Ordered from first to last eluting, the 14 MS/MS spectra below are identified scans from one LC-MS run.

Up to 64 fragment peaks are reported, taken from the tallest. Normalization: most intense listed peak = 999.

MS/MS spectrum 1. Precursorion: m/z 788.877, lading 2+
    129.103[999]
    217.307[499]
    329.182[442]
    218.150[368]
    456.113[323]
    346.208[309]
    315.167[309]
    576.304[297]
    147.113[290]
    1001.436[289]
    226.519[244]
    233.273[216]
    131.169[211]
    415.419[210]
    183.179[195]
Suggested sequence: KGEGEATEQATEQAK (0.90)
Fragment annotation: 129.10: y1-H2O, 147.11: y1, 218.15: y2, 315.17: b3, 329.18: y3-NH3, 346.21: y3, 576.30: y5

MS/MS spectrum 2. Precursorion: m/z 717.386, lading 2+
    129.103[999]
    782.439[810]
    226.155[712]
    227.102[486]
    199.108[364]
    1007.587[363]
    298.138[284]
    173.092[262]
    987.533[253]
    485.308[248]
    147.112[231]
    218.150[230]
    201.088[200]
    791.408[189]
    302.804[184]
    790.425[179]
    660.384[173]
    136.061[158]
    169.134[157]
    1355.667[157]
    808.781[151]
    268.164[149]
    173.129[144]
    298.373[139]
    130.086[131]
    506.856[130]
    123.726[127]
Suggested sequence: AEPEPKPAEPVAAK (0.99)
Fragment annotation: 129.10: y1-H2O, 130.09: y1-NH3, 147.11: y1, 173.09: a2, 201.09: b2, 218.15: y2, 268.16: internal PVA, 298.14: b3, 485.31: y5, 782.44: y8, 1007.59: y10

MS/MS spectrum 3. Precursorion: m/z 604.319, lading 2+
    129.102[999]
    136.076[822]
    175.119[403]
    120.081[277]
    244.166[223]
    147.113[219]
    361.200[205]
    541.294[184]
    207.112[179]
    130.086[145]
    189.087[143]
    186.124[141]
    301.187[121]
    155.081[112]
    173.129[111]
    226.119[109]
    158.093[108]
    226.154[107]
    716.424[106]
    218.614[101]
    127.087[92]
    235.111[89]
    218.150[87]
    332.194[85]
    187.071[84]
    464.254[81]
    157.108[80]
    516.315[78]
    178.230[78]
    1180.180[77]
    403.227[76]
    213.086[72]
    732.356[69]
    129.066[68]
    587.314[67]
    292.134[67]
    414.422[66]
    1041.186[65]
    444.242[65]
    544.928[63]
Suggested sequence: AYQETVLANAK (0.99)
Fragment annotation: 129.10: y1-H2O, 130.09: y1-NH3, 136.08: immonium Y, 147.11: y1, 207.11: a2, 218.15: y2, 235.11: b2, 332.19: y3, 403.23: y4, 516.32: y5, 716.42: y7

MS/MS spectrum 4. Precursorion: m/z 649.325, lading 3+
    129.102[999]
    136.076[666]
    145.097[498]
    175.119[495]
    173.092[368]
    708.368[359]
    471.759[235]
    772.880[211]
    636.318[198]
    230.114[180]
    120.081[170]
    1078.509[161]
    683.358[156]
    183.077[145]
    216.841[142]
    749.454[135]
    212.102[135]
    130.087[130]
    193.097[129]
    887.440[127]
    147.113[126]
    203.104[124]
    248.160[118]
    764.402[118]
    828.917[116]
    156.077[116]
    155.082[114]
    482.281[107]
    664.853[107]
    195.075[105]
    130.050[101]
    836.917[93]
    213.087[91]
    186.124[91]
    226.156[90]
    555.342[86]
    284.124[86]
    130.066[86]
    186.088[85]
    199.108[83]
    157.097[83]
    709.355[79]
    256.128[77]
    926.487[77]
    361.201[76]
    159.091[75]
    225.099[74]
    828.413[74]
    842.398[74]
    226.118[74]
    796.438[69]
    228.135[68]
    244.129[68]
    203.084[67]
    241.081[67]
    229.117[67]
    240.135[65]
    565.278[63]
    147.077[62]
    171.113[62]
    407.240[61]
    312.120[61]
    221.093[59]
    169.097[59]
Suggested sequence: TATQESGTLDEISNPARR (0.90)
Fragment annotation: 145.10: a2, 155.08: b2-H2O, 173.09: b2, 175.12: y1, 256.13: b3-H2O, 407.24: y7^2+, 471.76: y8^2+, 482.28: y4-NH3, 664.85: y12^2+, 683.36: y6-NH3, 708.37: y13^2+, 772.88: y14^2+, 796.44: y7-NH3, 828.41: y15-NH3^2+, 828.92: y15-NH3^2+ M+1, 836.92: y15^2+, 887.44: y16^2+

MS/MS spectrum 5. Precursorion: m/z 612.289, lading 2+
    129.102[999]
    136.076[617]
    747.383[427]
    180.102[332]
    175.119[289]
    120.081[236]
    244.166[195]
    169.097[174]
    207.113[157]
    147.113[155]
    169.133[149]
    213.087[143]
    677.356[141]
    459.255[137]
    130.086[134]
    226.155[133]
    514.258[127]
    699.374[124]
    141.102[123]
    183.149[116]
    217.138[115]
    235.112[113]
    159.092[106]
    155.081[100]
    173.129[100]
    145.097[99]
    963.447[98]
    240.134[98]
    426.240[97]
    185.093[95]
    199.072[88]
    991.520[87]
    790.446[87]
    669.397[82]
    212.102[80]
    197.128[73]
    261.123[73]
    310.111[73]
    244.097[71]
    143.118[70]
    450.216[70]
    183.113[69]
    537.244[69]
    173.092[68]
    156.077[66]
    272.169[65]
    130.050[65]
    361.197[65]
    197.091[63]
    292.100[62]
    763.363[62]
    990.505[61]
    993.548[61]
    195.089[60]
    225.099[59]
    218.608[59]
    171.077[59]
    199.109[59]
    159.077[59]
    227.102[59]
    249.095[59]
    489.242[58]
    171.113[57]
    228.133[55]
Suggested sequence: IM(ox)TDPISGMSR (0.90)
Fragment annotation: 175.12: y1, 197.13: b2-CH4SO, 261.12: b2, 450.22: y4, 537.24: y5, 747.38: y7, 963.45: y9

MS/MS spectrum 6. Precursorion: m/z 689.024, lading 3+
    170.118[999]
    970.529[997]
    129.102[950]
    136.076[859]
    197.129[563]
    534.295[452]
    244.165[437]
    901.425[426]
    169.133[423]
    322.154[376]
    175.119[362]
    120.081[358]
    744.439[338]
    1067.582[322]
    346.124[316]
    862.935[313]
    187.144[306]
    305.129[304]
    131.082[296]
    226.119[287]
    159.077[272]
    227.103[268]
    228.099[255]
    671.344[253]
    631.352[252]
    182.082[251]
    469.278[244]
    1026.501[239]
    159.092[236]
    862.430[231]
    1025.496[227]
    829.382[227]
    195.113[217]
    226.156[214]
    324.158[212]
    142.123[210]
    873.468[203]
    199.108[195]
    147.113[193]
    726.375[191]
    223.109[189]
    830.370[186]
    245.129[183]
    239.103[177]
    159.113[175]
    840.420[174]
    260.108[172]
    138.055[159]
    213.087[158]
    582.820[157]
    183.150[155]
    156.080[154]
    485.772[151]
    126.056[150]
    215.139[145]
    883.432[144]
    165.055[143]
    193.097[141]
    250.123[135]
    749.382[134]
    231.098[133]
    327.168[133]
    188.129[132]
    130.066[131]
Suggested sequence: KLENGETEPPPELNTGIAR (0.90)
Fragment annotation: 175.12: y1, 327.17: b6-H2O^2+, 485.77: y9^2+, 534.30: y10^2+, 582.82: y11^2+, 631.35: y6, 671.34: b6, 744.44: y7, 873.47: y8, 883.43: b8-H2O, 901.43: b8, 970.53: y9, 1067.58: y10

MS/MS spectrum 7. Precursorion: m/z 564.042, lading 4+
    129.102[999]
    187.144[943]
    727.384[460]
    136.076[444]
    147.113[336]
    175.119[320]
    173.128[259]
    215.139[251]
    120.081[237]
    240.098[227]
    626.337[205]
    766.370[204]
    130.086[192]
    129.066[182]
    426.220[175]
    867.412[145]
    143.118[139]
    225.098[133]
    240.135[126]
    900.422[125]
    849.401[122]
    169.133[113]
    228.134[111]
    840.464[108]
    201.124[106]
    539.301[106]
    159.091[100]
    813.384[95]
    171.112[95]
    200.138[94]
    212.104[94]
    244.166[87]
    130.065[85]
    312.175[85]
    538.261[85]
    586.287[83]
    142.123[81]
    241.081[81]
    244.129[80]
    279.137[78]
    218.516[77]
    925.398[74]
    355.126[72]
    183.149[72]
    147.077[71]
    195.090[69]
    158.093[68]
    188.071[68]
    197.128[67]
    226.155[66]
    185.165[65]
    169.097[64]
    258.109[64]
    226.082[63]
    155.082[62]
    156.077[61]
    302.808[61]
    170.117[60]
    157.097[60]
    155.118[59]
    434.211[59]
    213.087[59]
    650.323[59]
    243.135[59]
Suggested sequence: TLEQENLAKEQEITSLNHR (0.90)
Fragment annotation: 158.09: y1-NH3, 175.12: y1, 187.14: a2, 197.13: b2-H2O, 215.14: b2, 243.14: y6^3+, 312.18: y2, 426.22: y3, 539.30: y4, 626.34: y5, 727.38: y6, 840.46: y7, 849.40: b15-NH3^2+

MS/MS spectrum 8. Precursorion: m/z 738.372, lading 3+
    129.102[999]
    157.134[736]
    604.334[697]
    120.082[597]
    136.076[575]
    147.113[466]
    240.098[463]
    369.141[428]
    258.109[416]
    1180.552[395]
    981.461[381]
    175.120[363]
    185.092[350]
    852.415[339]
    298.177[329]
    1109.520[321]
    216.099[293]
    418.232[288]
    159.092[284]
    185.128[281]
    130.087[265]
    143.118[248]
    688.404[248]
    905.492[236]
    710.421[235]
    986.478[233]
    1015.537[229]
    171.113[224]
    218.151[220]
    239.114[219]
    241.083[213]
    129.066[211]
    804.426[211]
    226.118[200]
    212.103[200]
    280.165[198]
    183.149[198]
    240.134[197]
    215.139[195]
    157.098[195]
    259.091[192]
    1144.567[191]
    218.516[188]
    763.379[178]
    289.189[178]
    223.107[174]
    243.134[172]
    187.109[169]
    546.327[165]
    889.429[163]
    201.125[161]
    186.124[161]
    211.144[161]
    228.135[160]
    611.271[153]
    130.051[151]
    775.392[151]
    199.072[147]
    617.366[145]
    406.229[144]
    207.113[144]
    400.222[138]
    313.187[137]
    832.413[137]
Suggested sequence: ALQQELEEQEAQQAAKEAAK (0.99)
Fragment annotation: 129.10: y1-H2O, 130.09: y1-NH3, 147.11: y1, 157.13: a2, 185.13: b2, 201.13: y2-NH3, 218.15: y2, 289.19: y3, 313.19: b3, 400.22: y4-H2O, 418.23: y4, 546.33: y5, 617.37: y6, 688.40: y7, 889.43: b16-H2O^2+, 1180.55: b10-H2O

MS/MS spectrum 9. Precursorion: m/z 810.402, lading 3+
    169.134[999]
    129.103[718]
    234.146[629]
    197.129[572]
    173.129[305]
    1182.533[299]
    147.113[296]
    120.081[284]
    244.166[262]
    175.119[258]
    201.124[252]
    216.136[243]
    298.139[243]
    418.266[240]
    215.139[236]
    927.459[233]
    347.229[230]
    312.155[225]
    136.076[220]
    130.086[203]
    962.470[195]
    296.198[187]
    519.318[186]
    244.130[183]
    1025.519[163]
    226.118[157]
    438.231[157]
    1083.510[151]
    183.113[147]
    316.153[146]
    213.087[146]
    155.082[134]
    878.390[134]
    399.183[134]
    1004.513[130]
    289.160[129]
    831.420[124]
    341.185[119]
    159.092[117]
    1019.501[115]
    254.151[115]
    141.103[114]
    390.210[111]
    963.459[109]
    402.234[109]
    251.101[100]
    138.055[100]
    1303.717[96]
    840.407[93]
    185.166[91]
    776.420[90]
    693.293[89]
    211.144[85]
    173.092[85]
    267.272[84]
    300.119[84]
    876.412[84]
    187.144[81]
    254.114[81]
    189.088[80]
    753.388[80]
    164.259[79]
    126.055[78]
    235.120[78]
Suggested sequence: ISDPVVSYRETVGGESSM(ox)TALSK (0.90)
Fragment annotation: 129.10: y1-H2O, 130.09: y1-NH3, 136.08: immonium Y, 147.11: y1, 173.13: a2, 183.11: b2-H2O, 201.12: b2, 216.14: y2-H2O, 234.15: y2, 296.20: internal PVV, 298.14: b3-H2O, 300.12: internal SDP, 312.16: internal DPV, 316.15: b3, 347.23: y3, 418.27: y4, 519.32: y5, 753.39: y7, 776.42: y8-CH4SO, 840.41: y8, 1019.50: y11-CH4SO, 1083.51: y11

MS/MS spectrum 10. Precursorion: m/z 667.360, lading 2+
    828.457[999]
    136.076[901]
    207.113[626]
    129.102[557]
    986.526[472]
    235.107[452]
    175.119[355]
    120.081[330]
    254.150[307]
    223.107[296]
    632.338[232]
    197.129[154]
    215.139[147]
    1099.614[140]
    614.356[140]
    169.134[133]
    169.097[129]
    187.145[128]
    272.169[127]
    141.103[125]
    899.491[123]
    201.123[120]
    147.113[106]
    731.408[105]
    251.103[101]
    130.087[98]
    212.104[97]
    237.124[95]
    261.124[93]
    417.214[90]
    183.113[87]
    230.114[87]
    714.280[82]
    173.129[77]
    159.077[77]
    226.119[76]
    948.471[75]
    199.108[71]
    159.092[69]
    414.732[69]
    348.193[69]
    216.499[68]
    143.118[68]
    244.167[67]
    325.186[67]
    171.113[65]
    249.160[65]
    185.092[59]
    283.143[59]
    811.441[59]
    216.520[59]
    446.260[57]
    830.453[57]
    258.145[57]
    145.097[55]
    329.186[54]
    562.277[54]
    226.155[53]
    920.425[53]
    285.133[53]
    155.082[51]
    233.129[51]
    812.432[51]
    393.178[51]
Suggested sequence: AYISAPVGVTAER (0.99)
Fragment annotation: 136.08: immonium Y, 141.10: internal AP-CO, 159.08: internal SA, 169.10: internal AP, 169.13: internal PV-CO, 173.13: internal IS-CO, 175.12: y1, 183.11: internal IS-H2O, 197.13: internal PV, 201.12: internal IS, 207.11: a2, 235.11: b2, 254.15: internal PVG, 258.15: internal GVT, 325.19: internal APVG, 348.19: b3, 414.73: y8^2+, 417.21: b4-H2O, 632.34: y6, 731.41: y7, 811.44: y8-NH3, 828.46: y8, 899.49: y9, 986.53: y10, 1099.61: y11

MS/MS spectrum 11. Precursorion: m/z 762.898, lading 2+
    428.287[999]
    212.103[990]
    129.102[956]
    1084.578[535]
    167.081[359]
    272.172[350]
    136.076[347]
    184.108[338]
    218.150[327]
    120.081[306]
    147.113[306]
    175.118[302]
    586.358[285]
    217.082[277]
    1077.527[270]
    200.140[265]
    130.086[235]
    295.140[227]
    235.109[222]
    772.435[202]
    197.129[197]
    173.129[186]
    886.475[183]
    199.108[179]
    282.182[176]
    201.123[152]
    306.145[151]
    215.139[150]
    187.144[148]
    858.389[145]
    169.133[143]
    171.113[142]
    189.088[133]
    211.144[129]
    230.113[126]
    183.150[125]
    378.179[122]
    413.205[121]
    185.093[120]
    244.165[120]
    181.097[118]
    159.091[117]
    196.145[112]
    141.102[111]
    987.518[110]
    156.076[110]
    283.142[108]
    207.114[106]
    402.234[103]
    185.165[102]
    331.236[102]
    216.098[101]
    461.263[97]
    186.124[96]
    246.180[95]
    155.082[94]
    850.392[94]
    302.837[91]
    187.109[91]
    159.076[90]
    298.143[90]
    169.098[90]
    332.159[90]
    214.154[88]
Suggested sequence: AGTPNPTNWGTPLAK (0.99)
Fragment annotation: 129.10: y1-H2O, 130.09: y1-NH3, 147.11: y1, 159.09: immonium W, 200.14: y2-H2O, 201.12: y2-NH3, 212.10: b3-H2O, 218.15: y2, 230.11: b3, 282.18: internal PLA, 331.24: y3, 428.29: y4, 586.36: y6, 772.44: y7, 886.48: y8, 987.52: y9, 1084.58: y10

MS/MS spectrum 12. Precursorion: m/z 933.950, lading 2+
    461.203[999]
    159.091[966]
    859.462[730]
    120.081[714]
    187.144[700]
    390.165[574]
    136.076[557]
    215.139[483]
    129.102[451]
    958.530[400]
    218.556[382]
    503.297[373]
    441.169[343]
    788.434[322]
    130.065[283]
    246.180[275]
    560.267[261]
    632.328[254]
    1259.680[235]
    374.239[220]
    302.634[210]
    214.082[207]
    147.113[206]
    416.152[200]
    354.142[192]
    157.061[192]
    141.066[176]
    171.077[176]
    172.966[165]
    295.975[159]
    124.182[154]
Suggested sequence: SSGSGTMSDVVAGVEWAVK (0.90)
Fragment annotation: 129.10: y1-H2O, 147.11: y1, 157.06: b2-H2O, 159.09: immonium W, 214.08: b3-H2O, 246.18: y2, 503.30: y4, 632.33: y5, 788.43: y7, 859.46: y8, 958.53: y9, 1259.68: y12

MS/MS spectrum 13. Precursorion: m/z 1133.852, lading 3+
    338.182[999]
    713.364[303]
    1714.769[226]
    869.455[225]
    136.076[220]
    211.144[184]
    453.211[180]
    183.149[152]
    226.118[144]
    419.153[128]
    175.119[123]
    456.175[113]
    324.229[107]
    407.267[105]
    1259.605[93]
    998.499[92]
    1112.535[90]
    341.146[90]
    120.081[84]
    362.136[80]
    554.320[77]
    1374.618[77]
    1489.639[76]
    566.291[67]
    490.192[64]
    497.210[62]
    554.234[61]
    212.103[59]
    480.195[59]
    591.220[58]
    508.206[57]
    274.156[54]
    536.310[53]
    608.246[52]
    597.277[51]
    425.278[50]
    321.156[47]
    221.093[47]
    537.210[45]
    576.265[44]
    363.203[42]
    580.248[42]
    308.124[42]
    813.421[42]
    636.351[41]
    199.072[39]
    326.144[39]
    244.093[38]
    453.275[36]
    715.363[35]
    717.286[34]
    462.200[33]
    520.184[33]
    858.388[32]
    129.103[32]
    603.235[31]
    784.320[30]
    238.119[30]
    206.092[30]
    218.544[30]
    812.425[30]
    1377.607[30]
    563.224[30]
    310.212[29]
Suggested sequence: ESYGAPLLTEPNNGNGAPQDDFNEGVFIDYR (0.90)
Fragment annotation: 120.08: immonium F, 136.08: immonium Y, 175.12: y1, 183.15: internal PL-CO, 199.07: b2-H2O, 211.14: internal PL, 212.10: internal PN, 221.09: internal YG, 226.12: internal PQ, 244.09: internal QD, 308.12: internal SYG, 321.16: y2-NH3, 324.23: internal PLL, 326.14: internal PNN, 338.18: y2, 341.15: internal EPN, 362.14: b3-H2O, 419.15: b4-H2O, 425.28: internal PLLT, 453.21: y3, 456.18: internal PQDD, 490.19: b5-H2O, 497.21: internal PNNGN, 508.21: b5, 554.23: internal PNNGNG, 554.32: internal PLLTE, 566.29: y4, 713.36: y5, 717.29: internal PQDDFN, 812.43: y6, 813.42: b8-H2O, 869.46: y7, 998.50: y8, 1112.54: y9, 1259.61: y10, 1374.62: y11, 1489.64: y12, 1714.77: y14

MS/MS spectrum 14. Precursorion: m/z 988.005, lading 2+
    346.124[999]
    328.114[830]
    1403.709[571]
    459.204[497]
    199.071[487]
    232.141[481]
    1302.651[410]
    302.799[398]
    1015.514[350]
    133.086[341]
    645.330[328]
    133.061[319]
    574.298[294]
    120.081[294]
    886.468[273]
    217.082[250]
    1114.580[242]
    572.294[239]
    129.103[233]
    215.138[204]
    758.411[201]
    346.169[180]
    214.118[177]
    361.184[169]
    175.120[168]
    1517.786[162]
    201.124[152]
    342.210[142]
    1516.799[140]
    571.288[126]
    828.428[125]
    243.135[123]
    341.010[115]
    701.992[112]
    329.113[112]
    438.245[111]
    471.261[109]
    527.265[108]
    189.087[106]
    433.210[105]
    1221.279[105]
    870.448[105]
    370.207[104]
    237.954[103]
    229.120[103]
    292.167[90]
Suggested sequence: DTELLTSTVEQIANVEGR (0.99)
Fragment annotation: 175.12: y1, 189.09: a2, 199.07: b2-H2O, 201.12: internal TV, 214.12: internal NV, 215.14: internal LT, 217.08: b2, 232.14: y2, 243.14: internal EL, 328.11: b3-H2O, 346.12: b3, 361.18: y3, 459.20: b4, 572.29: b5, 574.30: y5, 645.33: y6, 758.41: y7, 886.47: y8, 1015.51: y9, 1114.58: y10, 1302.65: y12, 1403.71: y13, 1516.80: y14

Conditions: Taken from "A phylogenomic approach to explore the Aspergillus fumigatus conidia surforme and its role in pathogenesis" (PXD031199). Trypsin shaving of 1e9 conidia for 5 min at 37 C, filtered, acidified, dried; nanoLC (C18, 90 min gradient) on Q Exactive HF, Top15 DDA, positive mode. Sample details: material: conidial surface peptides (trypsin shaving); medium: potato dextrose agar. Digestion: trypsin. Data acquired on Q Exactive HF.